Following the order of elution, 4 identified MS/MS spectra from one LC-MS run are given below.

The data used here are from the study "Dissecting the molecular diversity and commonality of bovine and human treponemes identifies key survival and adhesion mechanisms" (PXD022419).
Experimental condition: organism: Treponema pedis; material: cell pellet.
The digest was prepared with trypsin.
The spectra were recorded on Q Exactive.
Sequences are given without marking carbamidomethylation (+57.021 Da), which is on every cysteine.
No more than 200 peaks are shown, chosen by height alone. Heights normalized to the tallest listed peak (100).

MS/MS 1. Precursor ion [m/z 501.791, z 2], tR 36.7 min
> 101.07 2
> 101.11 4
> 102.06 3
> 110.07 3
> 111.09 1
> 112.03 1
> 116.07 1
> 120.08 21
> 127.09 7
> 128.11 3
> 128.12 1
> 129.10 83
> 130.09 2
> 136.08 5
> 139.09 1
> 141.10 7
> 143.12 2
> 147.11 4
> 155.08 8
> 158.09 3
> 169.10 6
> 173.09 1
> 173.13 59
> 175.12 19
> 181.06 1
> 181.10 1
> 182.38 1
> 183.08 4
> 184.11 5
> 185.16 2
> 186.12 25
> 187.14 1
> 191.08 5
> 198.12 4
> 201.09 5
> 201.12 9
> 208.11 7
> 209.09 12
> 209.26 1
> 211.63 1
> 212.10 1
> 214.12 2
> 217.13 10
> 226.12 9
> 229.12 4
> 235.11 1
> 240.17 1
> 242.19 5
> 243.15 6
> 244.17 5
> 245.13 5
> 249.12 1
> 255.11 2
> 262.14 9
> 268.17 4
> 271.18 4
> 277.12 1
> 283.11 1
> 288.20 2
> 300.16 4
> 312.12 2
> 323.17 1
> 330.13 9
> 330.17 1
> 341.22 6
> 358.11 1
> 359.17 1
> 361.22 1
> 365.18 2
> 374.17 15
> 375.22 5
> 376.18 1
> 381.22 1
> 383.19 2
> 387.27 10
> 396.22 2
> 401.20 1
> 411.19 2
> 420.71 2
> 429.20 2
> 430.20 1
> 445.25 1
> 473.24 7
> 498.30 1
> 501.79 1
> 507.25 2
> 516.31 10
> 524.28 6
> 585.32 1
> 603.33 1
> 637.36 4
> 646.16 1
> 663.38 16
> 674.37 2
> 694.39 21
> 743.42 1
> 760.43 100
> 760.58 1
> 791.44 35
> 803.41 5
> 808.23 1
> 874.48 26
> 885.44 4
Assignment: KNPFEVIR
How sure: 99%
Modified residues: none | Molecular formula: C46H75N13O12 | Theoretical neutral mass: 1001.5658 Da | Bond coverage: 7 of 7 | Stretches of unproven order: none
Identified fragments: 101.11 a1+, 102.06 immonium E, 120.08 immonium F, 158.09 y1-NH3+, 175.12 y1+, 226.12 b2-NH3+, 243.15 b2+, 271.18 y2-NH3+, 288.20 y2+, 323.17 b3-NH3+, 359.17 NPF internal, 374.17 PFE internal, 376.18 FEV internal, 387.27 y3+, 473.24 PFEV internal, 516.31 y4+, 663.38 y5+, 760.43 y6+, 874.48 y7+
Probable second peptide in the scan: SIEAEVLKD (2+), giving 201.12 b2+, 262.14 y2+, 330.17 b3+, 375.22 y3+, 401.20 b4+, 674.37 y6+, 803.41 y7+

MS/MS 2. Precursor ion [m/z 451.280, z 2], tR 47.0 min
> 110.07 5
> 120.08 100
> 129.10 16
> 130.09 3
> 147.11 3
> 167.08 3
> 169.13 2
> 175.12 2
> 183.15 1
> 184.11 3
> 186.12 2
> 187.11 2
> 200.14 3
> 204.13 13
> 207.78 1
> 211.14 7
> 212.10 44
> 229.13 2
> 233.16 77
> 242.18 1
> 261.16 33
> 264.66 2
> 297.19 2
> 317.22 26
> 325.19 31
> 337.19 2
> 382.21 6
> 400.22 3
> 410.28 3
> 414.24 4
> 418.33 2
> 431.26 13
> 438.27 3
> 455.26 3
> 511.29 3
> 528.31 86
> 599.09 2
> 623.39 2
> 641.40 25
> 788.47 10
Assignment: IFLPNLGK
How sure: 99%
Modified residues: none | Molecular formula: C44H72N10O10 | Theoretical neutral mass: 900.5433 Da | Bond coverage: 7 of 7 | Stretches of unproven order: none
Identified fragments: 120.08 immonium F, 129.10 y1-H2O+, 130.09 y1-NH3+, 147.11 y1+, 183.15 LP-CO internal, 184.11 PN-CO internal, 186.12 y2-H2O+, 187.11 y2-NH3+, 204.13 y2+, 211.14 LP internal, 212.10 PN internal, 233.16 a2+, 261.16 b2+, 264.66 y5++, 317.22 y3+, 325.19 LPN internal, 382.21 PNLG internal, 414.24 y4-NH3+, 431.26 y4+, 438.27 LPNL internal, 511.29 y5-NH3+, 528.31 y5+, 641.40 y6+, 788.47 y7+

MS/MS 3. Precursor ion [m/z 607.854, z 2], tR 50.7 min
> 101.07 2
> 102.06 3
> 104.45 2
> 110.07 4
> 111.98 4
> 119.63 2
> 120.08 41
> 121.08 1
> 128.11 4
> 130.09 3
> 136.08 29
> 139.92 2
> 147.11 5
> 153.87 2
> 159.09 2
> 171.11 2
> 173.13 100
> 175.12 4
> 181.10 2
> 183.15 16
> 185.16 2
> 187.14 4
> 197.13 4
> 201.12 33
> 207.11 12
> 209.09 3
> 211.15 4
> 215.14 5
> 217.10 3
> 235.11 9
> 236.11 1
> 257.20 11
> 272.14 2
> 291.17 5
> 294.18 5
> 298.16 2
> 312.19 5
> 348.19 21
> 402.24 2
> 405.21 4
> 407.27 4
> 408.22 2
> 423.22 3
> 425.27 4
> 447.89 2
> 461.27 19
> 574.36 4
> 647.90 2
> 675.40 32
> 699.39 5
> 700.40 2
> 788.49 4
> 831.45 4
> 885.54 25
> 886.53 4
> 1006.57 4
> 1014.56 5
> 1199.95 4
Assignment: SIEPITLLGGSK
How sure: 99%
Modified residues: none | Molecular formula: C54H95N13O18 | Theoretical neutral mass: 1213.6918 Da | Bond coverage: 9 of 11 | Stretches of unproven order: S1-I2, G10-S11
Identified fragments: 102.06 immonium E, 130.09 y1-NH3+, 147.11 y1+, 171.11 LG internal, 173.13 a2+, 183.15 PI-CO internal, 187.14 IT-CO internal, 197.13 IT-H2O internal, 201.12 b2+, 211.15 PI internal, 215.14 IT internal, 291.17 y3+, 294.18 PIT-H2O internal, 312.19 PIT internal, 348.19 y4+, 425.27 PITL internal, 461.27 y5+, 574.36 y6+, 675.40 y7+, 788.49 y8+, 885.54 y9+

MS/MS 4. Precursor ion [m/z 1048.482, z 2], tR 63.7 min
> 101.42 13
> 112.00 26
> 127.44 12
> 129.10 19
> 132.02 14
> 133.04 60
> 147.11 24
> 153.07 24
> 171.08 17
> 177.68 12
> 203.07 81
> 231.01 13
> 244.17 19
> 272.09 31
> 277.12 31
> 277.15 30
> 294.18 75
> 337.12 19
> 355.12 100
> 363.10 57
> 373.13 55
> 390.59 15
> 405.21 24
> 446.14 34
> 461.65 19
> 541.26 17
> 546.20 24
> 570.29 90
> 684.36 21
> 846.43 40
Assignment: SDCTVETENTIYIFEFK
How sure: 90%
Modified residues: only the fixed ones | Molecular formula: C93H138N20O33S | Theoretical neutral mass: 2094.9456 Da | Bond coverage: 6 of 16 | Stretches of unproven order: S1-D2, T4-I11, Y12-I13, F14-E15
Identified fragments: 129.10 y1-H2O+, 133.04 immonium C(cam), 147.11 y1+, 203.07 b2+, 277.12 FE internal, 277.15 y2-NH3+, 294.18 y2+, 363.10 b3+, 405.21 y3-H2O+, 446.14 b4-H2O+, 570.29 y4+, 846.43 y6+